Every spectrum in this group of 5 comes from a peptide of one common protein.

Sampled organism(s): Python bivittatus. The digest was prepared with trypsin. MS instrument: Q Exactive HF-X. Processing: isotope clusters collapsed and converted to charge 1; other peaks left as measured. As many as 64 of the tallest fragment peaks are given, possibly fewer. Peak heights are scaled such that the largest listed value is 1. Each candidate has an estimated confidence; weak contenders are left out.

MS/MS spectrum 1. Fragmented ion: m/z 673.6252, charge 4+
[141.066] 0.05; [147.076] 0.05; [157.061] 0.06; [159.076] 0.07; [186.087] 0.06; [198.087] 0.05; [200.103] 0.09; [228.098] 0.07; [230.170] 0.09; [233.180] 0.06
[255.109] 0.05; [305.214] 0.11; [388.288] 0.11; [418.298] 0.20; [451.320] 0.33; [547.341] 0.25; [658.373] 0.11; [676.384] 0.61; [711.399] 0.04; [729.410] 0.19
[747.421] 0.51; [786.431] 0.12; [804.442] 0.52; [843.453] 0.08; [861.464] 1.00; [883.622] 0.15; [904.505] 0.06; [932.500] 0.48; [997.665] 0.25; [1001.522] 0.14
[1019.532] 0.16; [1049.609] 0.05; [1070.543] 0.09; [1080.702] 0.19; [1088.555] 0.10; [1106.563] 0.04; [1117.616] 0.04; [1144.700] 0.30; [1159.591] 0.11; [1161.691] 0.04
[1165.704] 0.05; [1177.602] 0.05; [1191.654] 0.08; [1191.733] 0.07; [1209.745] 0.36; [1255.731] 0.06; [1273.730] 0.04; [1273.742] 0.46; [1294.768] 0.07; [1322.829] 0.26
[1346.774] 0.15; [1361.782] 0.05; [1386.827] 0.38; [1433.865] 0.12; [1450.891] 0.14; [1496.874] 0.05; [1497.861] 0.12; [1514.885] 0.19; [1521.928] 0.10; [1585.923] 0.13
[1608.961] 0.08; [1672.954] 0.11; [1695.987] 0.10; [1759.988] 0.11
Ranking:
#1 [TMTpro]-LEEAGGASSAQLEM[Oxidation]NK[TMTpro]K[TMTpro] - 99%
Labelled peaks: 451.320 = y1; 883.622 = y2; 997.665 = y3; 1144.700 = y4; 1273.742 = y5; 1386.827 = y6; 1514.885 = y7; 1585.923 = y8; 1672.954 = y9; 1759.988 = y10; 418.298 = b1; 547.341 = b2; 676.384 = b3; 747.421 = b4; 804.442 = b5; 861.464 = b6; 932.500 = b7; 1019.532 = b8; 1106.563 = b9; 1177.602 = b10; 1080.702 = y4-CH4SO; 1209.745 = y5-CH4SO; 1255.731 = y5-H2O; 1322.829 = y6-CH4SO; 1450.891 = y7-CH4SO; 1496.874 = y7-H2O; 1497.861 = y7-NH3; 1521.928 = y8-CH4SO; 1608.961 = y9-CH4SO; 1695.987 = y10-CH4SO; 658.373 = b3-H2O; 729.410 = b4-H2O; 786.431 = b5-H2O; 843.453 = b6-H2O; 1001.522 = b8-H2O; 1088.555 = b9-H2O; 1159.591 = b10-H2O; 904.505 = a7; 141.066 = internal-AS-H2O; 159.076 = internal-AS; 186.087 = internal-AGG; 200.103 = internal-AQ; 305.214 = tag ion

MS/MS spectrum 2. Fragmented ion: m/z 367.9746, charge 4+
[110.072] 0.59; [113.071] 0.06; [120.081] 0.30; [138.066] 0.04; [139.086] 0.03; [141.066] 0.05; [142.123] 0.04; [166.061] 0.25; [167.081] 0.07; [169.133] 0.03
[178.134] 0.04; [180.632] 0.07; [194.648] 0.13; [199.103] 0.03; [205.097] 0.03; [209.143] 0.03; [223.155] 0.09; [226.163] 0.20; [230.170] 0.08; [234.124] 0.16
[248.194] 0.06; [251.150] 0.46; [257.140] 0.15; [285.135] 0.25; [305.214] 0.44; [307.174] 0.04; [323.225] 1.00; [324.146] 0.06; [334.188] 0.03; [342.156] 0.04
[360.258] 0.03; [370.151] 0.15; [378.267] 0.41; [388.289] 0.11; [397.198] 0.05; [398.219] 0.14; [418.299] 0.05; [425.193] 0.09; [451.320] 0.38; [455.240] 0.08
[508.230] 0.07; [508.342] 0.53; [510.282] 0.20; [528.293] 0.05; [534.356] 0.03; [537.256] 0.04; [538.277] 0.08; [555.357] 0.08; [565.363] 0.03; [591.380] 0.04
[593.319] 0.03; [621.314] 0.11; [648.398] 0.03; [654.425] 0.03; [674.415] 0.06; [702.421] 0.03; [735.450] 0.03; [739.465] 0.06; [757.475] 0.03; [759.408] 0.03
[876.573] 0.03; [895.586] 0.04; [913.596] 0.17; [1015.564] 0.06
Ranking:
#1 [TMTpro]-IHFGTTGK[TMTpro] - 99%
Labelled peaks: 451.320 = y1; 226.163 = y1++; 508.342 = y2; 418.299 = b1; 555.357 = b2; 702.421 = b3; 591.380 = y3-H2O; 342.156 = internal-HFG; 110.072 = imm(H); 120.081 = imm(F); 305.214 = tag ion

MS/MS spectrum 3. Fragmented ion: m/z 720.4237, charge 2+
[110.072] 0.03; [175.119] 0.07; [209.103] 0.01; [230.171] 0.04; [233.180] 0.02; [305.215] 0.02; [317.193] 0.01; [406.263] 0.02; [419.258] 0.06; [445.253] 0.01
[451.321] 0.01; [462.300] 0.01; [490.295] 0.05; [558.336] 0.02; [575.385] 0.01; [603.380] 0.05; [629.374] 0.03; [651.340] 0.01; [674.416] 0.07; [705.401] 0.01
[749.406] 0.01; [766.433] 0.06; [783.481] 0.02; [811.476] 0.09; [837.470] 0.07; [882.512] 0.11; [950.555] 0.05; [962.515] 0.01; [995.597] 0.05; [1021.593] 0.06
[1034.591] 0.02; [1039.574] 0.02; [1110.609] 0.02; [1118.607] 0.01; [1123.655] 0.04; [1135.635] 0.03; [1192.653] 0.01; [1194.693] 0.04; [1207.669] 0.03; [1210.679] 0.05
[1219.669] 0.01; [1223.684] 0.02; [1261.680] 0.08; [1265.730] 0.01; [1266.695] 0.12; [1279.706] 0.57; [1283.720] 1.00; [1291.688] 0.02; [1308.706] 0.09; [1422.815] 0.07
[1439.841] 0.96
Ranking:
#1 [TMTpro]-NALAHALQAAR - 99%
Labelled peaks: 175.119 = y1; 317.193 = y3; 445.253 = y4; 558.336 = y5; 629.374 = y6; 766.433 = y7; 837.470 = y8; 950.555 = y9; 1021.593 = y10; 419.258 = b1; 490.295 = b2; 603.380 = b3; 674.416 = b4; 811.476 = b5; 882.512 = b6; 995.597 = b7; 1123.655 = b8; 1194.693 = b9; 1265.730 = b10; 749.406 = y7-NH3; 462.300 = a2; 575.385 = a3; 783.481 = a5; 1439.841 = precursor; 110.072 = imm(H); 305.215 = tag ion

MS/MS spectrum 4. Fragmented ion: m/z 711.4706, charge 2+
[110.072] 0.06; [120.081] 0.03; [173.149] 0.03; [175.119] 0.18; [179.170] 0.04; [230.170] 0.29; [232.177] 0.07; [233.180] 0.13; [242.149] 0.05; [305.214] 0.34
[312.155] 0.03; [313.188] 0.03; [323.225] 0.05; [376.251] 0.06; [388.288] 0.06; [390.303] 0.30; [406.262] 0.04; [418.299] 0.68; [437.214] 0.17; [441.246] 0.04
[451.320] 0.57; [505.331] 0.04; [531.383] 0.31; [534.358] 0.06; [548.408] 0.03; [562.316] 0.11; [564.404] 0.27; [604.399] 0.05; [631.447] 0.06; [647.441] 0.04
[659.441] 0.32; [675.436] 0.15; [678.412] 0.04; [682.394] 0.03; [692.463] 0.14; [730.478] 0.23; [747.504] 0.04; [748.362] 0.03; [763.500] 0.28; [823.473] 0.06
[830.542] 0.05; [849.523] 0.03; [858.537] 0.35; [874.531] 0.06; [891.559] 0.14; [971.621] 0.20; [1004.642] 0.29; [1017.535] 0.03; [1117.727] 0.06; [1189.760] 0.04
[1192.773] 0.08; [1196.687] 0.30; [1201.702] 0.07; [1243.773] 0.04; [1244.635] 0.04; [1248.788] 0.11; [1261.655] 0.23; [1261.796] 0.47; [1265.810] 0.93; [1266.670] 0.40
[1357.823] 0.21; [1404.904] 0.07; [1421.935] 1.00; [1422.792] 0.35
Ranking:
#1 [TMTpro]-ILQAQIK[TMTpro] - 99%
Labelled peaks: 451.320 = y1; 564.404 = y2; 692.463 = y3; 763.500 = y4; 891.559 = y5; 1004.642 = y6; 418.299 = b1; 531.383 = b2; 659.441 = b3; 730.478 = b4; 858.537 = b5; 971.621 = b6; 675.436 = y3-NH3; 874.531 = y5-NH3; 390.303 = a1; 631.447 = a3; 830.542 = a5; 1421.935 = precursor; 313.188 = internal-LQA; 441.246 = internal-LQAQ; 305.214 = tag ion

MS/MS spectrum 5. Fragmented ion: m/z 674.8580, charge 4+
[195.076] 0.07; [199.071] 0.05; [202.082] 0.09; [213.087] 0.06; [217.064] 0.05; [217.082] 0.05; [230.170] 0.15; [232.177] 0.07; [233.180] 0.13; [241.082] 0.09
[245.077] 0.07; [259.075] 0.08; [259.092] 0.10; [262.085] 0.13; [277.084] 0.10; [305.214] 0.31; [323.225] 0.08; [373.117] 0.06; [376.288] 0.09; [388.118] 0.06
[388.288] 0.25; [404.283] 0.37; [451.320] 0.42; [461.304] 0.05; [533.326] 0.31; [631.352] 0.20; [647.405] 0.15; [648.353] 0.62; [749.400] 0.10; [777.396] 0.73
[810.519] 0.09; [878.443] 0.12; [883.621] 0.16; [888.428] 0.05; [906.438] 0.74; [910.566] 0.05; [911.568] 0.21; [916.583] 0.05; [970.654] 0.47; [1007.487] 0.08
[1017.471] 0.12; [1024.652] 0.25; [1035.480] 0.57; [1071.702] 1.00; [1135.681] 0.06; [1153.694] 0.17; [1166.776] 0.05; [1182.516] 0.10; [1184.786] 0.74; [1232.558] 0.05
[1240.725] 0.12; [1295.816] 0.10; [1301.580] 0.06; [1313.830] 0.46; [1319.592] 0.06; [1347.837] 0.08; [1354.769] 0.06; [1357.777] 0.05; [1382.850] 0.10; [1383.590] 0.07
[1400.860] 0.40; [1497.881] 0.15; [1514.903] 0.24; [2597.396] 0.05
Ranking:
#1 [TMTpro]-VEDEEEM[Oxidation]NSELTSK[TMTpro]K[TMTpro] - 99%
Labelled peaks: 451.320 = y1; 883.621 = y2; 970.654 = y3; 1071.702 = y4; 1184.786 = y5; 1313.830 = y6; 1400.860 = y7; 1514.903 = y8; 404.283 = b1; 533.326 = b2; 648.353 = b3; 777.396 = b4; 906.438 = b5; 1035.480 = b6; 1182.516 = b7; 1383.590 = b9; 1166.776 = y5-H2O; 1295.816 = y6-H2O; 1382.850 = y7-H2O; 1497.881 = y8-NH3; 888.428 = b5-H2O; 1017.471 = b6-H2O; 1232.558 = b8-CH4SO; 1319.592 = b9-CH4SO; 376.288 = a1; 749.400 = a4; 878.443 = a5; 1007.487 = a6; 199.071 = internal-SE-H2O; 202.082 = internal-NS; 217.082 = internal-SE; 241.082 = internal-EE-H2O; 245.077 = internal-ED; 259.075 = internal-EM[Oxidation]-H2O; 259.092 = internal-EE; 262.085 = internal-M[Oxidation]N; 277.084 = internal-EM[Oxidation]; 305.214 = tag ion

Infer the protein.
Myosin heavy chain, cardiac muscle isoform isoform X3 (LOC103050634, A0A9F2QWV4).